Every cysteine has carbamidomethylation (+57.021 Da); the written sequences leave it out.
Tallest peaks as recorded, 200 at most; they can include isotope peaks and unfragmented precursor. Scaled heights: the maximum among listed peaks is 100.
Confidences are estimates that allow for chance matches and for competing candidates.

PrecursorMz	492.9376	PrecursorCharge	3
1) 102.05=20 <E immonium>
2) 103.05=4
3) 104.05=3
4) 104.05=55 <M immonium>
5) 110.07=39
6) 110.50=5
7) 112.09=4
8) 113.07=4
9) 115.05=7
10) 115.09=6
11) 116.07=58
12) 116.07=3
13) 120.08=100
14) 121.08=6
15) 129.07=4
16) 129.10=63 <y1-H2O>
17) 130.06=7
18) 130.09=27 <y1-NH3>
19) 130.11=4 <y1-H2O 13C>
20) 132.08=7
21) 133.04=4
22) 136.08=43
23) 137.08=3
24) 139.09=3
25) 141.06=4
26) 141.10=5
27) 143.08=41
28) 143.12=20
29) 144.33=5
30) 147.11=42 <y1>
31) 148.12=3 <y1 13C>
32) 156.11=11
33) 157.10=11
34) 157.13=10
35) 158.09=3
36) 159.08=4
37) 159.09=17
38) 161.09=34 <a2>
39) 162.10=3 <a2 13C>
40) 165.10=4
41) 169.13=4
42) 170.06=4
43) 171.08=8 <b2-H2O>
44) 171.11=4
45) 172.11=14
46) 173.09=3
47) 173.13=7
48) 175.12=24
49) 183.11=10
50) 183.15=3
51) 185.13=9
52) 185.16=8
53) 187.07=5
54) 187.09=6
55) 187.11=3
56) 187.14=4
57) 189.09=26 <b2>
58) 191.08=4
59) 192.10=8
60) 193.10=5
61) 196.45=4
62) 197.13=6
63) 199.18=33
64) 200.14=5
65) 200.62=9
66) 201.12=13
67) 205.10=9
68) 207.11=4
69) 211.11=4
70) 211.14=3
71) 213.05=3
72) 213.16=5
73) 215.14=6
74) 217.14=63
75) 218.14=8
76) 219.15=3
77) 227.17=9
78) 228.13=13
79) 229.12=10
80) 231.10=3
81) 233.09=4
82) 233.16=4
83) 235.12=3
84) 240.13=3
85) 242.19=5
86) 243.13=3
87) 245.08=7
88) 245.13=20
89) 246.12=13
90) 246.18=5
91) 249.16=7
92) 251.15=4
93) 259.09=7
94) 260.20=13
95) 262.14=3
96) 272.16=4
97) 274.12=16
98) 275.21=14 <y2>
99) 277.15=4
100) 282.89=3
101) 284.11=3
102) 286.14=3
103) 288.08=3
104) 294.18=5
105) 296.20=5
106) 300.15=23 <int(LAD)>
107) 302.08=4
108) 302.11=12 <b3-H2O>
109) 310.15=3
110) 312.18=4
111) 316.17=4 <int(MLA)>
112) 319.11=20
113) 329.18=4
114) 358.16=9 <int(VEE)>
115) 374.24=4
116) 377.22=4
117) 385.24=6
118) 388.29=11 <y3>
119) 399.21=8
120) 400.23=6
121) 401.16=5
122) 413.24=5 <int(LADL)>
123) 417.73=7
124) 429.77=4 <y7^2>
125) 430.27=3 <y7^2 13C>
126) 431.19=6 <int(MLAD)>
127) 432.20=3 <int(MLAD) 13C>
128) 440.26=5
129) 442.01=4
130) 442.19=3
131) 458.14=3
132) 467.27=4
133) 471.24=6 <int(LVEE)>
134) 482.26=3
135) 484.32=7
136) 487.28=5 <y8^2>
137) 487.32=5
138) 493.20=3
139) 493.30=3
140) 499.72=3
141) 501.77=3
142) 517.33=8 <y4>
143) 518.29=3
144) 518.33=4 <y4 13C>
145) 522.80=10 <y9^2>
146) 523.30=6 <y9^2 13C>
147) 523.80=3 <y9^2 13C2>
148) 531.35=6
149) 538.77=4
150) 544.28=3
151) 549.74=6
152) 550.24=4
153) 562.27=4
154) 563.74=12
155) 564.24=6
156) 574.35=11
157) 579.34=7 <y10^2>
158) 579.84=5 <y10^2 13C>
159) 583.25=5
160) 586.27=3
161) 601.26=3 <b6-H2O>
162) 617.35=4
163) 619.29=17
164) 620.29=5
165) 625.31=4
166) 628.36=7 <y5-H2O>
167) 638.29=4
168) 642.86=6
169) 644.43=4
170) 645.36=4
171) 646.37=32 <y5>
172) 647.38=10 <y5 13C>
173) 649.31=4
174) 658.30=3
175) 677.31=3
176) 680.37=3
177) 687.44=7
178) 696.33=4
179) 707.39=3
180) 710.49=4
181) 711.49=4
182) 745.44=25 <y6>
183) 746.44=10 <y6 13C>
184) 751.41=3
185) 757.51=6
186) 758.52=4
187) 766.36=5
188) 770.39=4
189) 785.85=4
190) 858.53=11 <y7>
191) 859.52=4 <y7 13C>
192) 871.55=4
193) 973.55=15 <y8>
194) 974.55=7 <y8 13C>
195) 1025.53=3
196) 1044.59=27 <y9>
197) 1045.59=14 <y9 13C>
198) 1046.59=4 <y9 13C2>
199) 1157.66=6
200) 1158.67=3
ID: STMLADLVEELKK
Est. probability: 99%
Calculated monoisotopic mass: 1475.7905 Da
Mass error: +0.3 ppm
Backbone bonds with an ion: 11 of 12
Residues the ladder does not order: S1-T2

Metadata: The material is from Sparus aurata. Sample details: material: skin mucus; treatment: hypoxia. The peptides come from proteins digested with trypsin. Recorded on Q Exactive.